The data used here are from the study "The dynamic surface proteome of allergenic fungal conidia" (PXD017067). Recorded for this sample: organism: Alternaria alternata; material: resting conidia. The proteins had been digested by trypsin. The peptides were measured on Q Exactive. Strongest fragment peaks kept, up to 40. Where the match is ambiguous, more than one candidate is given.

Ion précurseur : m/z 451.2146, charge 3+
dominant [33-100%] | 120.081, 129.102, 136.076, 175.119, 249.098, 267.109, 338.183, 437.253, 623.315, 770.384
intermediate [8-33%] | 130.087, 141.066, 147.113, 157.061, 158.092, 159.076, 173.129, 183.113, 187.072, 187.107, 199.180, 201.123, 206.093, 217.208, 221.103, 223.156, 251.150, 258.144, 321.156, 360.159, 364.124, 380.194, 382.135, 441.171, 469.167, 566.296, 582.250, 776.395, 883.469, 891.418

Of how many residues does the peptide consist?
The peptide has 11 residues.

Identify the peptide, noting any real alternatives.
SDEHLFGEVYR
Certainty: 99%
Next best: none found

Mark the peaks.
120.081 imm. F | 136.076 imm. Y | 158.092 y1-NH3 | 159.076 GE-CO internal | 175.119 y1 | 187.072 GE internal | 223.156 HL-CO internal | 249.098 EH-H2O internal | 251.150 HL internal | 267.109 EH internal | 321.156 y2-NH3 | 338.183 y2 | 364.124 DEH-H2O internal | 380.194 EHL internal | 382.135 DEH internal | 437.253 y3 | 441.171 a4 | 469.167 b4 | 566.296 y4 | 582.250 b5 | 623.315 y5 | 770.384 y6 | 883.469 y7